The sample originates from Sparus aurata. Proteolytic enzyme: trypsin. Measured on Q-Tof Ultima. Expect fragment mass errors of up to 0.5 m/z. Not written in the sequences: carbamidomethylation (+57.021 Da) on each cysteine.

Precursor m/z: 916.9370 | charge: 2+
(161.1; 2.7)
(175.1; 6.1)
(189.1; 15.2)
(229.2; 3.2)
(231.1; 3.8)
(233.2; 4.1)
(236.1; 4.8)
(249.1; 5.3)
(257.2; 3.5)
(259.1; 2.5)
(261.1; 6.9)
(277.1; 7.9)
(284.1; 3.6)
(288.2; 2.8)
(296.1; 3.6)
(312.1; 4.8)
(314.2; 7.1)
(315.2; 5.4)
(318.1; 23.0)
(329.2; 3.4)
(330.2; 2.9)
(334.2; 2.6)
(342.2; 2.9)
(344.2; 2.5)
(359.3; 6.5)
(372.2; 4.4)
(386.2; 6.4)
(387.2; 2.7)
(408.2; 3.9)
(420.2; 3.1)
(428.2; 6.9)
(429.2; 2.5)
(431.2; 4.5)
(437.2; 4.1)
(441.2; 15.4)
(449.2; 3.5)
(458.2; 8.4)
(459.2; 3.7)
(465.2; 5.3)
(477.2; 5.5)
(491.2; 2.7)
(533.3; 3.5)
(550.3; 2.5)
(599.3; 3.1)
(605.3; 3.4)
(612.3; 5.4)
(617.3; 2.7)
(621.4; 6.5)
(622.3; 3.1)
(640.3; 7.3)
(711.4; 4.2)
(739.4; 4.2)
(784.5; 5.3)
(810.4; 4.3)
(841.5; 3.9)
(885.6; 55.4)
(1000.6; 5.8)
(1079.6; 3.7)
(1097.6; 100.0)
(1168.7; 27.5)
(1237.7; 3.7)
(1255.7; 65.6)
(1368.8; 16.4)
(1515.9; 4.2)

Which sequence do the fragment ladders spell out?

The precursor has m/z 916.9370 and charge 2+, which gives a neutral mass of 1831.859 Da.

Starting from water plus a proton (19.018), the y series reads from the C-terminus:
y1 175.1: +156.1 = R
y2 288.2: +113.1 = L/I
y3 359.3: +71.1 = A
y4 458.2: +98.9 = V
y5 621.4: +163.2 = Y
y6 784.5: +163.1 = Y
y7 885.6: +101.1 = T
y8 1000.6: +115.0 = D
y9 1097.6: +97.0 = P
y10 1168.7: +71.1 = A
y11 1255.7: +87.0 = S
y12 1368.8: +113.1 = L/I
y13 1515.9: +147.1 = F
What is left from the last y ion to MH+: 317.0 = a gap that may be M + W (this step gives no order)

b series, N-terminal end first, starting from the mass of a proton (1.007):
b2 189.1: +188.1 = a gap that may be G + M, or S + T (this step gives no order)
b3 318.1: +129.0 = E
b4 465.2: +147.1 = F

That gives [188.1]EFLSAPDTYYVALR; these steps do not settle the rest. Any L could be I.

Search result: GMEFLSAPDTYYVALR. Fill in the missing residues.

- GM: calculated 188.062, observed 188.1
Its calculated mass is 1831.881 Da, and the precursor gives 1831.859.

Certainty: secure
Peak assignments: {"161.1": "a2", "175.1": "y1", "189.1": "b2", "288.2": "y2", "318.1": "b3", "342.2": "y3-NH3", "359.3": "y3", "437.2": "a4", "458.2": "y4", "465.2": "b4", "550.3": "a5", "621.4": "y5", "622.3": "y5 iso1", "784.5": "y6", "885.6": "y7", "1000.6": "y8", "1079.6": "y9-H2O", "1097.6": "y9", "1168.7": "y10", "1237.7": "y11-H2O", "1255.7": "y11", "1368.8": "y12", "1515.9": "y13"}